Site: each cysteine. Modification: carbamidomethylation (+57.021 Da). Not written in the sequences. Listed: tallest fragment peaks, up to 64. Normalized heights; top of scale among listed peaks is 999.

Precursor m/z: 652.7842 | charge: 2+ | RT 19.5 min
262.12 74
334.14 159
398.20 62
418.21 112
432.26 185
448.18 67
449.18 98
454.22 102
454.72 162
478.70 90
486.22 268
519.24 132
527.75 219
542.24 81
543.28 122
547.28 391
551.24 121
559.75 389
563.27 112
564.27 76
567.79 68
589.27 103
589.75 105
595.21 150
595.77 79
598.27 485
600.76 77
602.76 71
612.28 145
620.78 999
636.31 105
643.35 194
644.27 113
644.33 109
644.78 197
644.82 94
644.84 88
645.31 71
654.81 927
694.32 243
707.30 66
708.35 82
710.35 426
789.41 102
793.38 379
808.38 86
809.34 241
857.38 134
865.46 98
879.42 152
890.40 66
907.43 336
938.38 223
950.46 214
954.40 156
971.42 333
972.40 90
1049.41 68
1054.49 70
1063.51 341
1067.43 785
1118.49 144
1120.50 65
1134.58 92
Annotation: 620.78 prec-CH4SO++, 710.35 y5+, 547.28 y4+, 559.75 y8++, 793.38 y6-CH4SO+, 907.43 y7-CH4SO+, 971.42 y7+, 486.22 y7++, 527.75 y8-CH4SO++, 432.26 y3+, 334.14 b3+, 954.40 y7-NH3+, 595.21 b5+, 1118.49 y8+, 857.38 y6+, 551.24 y8-NH3++, 644.27 prec-NH3++, 454.22 y7-CH4SO++, 448.18 b4+
Matches:
  DAFNM(ox)YDKER	0.99
Modified residues: oxidation on M5
Share of listed intensity explained: 42%
Bond coverage: 6 of 9
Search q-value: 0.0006
Residues the ladder does not order: D1-A2, K8-R10

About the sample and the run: organism=Adineta vaga. Sample details: material: whole animal soluble protein extract. Protein digestion was performed with trypsin. The experiment used timsTOF Pro as its mass spectrometer.